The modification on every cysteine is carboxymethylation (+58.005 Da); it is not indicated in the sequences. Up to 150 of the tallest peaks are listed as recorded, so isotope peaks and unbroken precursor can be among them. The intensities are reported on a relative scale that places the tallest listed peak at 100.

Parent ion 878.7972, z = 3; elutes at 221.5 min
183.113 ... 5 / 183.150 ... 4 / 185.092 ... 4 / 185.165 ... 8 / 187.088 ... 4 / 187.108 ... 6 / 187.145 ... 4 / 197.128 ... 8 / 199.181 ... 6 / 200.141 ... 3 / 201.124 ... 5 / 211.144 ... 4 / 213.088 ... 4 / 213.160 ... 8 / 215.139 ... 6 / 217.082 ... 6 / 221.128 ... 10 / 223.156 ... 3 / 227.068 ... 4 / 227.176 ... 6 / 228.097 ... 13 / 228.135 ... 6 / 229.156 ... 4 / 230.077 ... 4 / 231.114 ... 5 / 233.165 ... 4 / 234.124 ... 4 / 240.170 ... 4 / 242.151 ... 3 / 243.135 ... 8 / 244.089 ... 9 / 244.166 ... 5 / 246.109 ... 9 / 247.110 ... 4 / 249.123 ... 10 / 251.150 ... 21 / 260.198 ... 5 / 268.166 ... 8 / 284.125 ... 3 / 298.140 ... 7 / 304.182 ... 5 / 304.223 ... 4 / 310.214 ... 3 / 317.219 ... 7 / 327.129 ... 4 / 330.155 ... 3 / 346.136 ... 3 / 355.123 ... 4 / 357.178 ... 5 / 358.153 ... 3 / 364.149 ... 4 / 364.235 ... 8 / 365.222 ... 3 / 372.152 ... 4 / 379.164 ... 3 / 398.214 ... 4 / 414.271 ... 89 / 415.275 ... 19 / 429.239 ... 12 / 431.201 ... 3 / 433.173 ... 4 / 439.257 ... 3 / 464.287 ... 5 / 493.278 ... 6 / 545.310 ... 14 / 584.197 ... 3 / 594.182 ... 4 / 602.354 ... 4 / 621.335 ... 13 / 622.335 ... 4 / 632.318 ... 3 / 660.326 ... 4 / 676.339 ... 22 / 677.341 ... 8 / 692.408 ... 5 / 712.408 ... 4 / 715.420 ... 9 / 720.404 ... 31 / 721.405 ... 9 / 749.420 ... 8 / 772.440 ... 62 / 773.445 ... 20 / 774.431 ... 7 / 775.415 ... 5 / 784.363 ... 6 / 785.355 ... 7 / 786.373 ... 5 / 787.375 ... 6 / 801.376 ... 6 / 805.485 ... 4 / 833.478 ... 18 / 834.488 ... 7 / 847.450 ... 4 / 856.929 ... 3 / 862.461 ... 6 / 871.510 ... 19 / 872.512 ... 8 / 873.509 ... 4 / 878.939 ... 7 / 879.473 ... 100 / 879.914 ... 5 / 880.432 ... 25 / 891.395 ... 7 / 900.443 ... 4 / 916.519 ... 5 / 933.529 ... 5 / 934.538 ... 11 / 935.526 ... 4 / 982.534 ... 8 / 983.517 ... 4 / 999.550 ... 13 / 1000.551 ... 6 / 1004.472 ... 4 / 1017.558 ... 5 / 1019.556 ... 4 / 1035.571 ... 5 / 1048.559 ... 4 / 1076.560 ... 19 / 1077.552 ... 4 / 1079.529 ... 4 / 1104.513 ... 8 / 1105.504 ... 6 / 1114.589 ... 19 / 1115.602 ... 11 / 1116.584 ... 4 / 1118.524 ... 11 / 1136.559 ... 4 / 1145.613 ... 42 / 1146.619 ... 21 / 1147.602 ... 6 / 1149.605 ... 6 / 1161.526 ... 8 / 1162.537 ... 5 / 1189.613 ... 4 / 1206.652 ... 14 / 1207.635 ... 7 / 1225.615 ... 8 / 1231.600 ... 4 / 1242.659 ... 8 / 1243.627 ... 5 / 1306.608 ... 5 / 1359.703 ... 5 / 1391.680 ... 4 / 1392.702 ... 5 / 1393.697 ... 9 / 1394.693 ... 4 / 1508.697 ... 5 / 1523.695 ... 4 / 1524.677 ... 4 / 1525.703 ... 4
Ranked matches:
1. LHLEQVLTTGGGWQDQVGGLMPGIK (almost certain, 99%)
Chemical formula: C117H188N32O35S; Calculated monoisotopic mass: 2633.3636 Da; Share of listed intensity explained: 44%; Bonds covered: 19 of 24; Cleavage: one end was not made by the enzyme; Residues the ladder does not order: L1-H2, G19-L20, I24-K25
Peak identities: int VL-CO at 185.165, int LT-CO at 187.145, int LT-H2O at 197.128, int QV-CO at 200.141, int VL at 213.160, int LT at 215.139, a2 at 223.156, int QV at 228.135, int LE at 243.135, b2 at 251.150, y2 at 260.198, int PGI at 268.166, y3 at 317.219, int EQV at 357.178, int GGGW at 358.153, b3 at 364.235, int QDQ at 372.152, y4 at 414.271, y4 isotope at 415.275, b4 at 493.278, y5 at 545.310, b5 at 621.335, b5 isotope at 622.335, a6 at 692.408, y7 at 715.420, b6 at 720.404, b6 isotope at 721.405, y8 at 772.440, y8 isotope at 773.445, b7 at 833.478, b7 isotope at 834.488, y9 at 871.510, y9 isotope at 872.512, y9 2nd isotope at 873.509, b8-H2O at 916.519, b8 at 934.538, y10-NH3 at 982.534, y10 at 999.550, y10 isotope at 1000.551, b9-H2O at 1017.558, b9 at 1035.571, y11 at 1114.589, y11 isotope at 1115.602, b12-NH3 at 1189.613, b12 at 1206.652, y12-NH3 at 1225.615, y12 at 1242.659

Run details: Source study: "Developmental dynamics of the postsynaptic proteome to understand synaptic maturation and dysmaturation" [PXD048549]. Species listed for the study: Callithrix jacchus and Mus musculus. Protein digestion was performed with trypsin. The mass spectrometer used was Q Exactive HF-X, with HCD as the fragmentation method.